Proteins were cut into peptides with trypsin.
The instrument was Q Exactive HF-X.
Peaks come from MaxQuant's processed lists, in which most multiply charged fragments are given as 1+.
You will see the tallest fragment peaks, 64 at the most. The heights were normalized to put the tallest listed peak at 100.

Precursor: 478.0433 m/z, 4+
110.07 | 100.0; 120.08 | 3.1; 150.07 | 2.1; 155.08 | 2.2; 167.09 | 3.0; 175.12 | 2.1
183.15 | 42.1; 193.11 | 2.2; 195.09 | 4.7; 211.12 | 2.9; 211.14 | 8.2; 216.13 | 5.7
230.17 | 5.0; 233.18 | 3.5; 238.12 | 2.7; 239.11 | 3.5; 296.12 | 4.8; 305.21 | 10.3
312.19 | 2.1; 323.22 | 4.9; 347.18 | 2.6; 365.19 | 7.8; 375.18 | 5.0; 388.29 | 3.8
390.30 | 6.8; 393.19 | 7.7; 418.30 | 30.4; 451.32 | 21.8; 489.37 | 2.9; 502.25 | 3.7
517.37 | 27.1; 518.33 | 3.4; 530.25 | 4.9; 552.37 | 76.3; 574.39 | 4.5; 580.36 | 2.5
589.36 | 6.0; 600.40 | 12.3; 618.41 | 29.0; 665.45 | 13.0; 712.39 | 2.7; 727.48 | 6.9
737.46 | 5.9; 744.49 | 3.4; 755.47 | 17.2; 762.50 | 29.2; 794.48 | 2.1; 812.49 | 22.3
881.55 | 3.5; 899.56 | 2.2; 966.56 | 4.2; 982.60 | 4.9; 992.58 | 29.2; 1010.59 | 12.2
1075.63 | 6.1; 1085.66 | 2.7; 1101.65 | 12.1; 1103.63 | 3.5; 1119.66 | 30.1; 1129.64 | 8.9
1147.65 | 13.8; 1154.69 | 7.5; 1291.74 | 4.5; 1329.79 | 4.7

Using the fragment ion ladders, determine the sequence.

Neutral mass 1908.144 Da (precursor m/z 478.0433, 4+).

y series | from C-terminus | start H2O + H+ (19.018):
y1 451.32: +432.30 = K(+304.21)
y2 552.37: +101.05 = T
y3 665.45: +113.08 = L/I
y4 762.50: +97.05 = P
y5 899.56: +137.06 = H
y 1154.69: +255.13 = a stretch of undetermined residues
y 1291.74: +137.05 = H
Interval from the last y ion to the full peptide (MH+): 617.41 = a stretch of undetermined residues

b ladder (N-terminus first), start = proton (1.007):
b1 418.30: +417.29 = L/I with the terminal +304.21
b2 517.37: +99.07 = V
b3 618.41: +101.04 = T
b4 755.47: +137.06 = H
b5 812.49: +57.02 = G
b7 1010.59: +198.10 = a gap consistent with P + T
b8 1147.65: +137.06 = H

Combined: (+304.21)-LVTHG(198.10 Da)HPLTK(+304.21). These steps give only the mass of each gap. I and L are not distinguished.

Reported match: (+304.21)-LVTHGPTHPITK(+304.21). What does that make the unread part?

PT weighs 198.100, for the gap of 198.10.
Whole peptide: calculated 1908.144 Da, measured 1908.144.

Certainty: almost certain, 99%
Ions assigned: 451.32 = y1, 552.37 = y2, 665.45 = y3, 762.50 = y4, 899.56 = y5, 1154.69 = y8, 1291.74 = y9, 418.30 = b1, 517.37 = b2, 618.41 = b3, 755.47 = b4, 812.49 = b5, 1010.59 = b7, 1147.65 = b8, 744.49 = y4-H2O, 881.55 = y5-H2O, 982.60 = y6-H2O, 600.40 = b3-H2O, 737.46 = b4-H2O, 794.48 = b5-H2O, 992.58 = b7-H2O, 1129.64 = b8-H2O, 390.30 = a1, 489.37 = a2, 727.48 = a4, 1119.66 = a8, 155.08 = GP internal, 167.09 = HG-CO internal, 183.15 = PI-CO internal, 195.09 = HG internal, 211.12 = TH-CO internal, 211.14 = PI internal, 239.11 = TH internal, 312.19 = PIT internal, 393.19 = THGP internal, 110.07 = H immonium, 305.21 = intact tag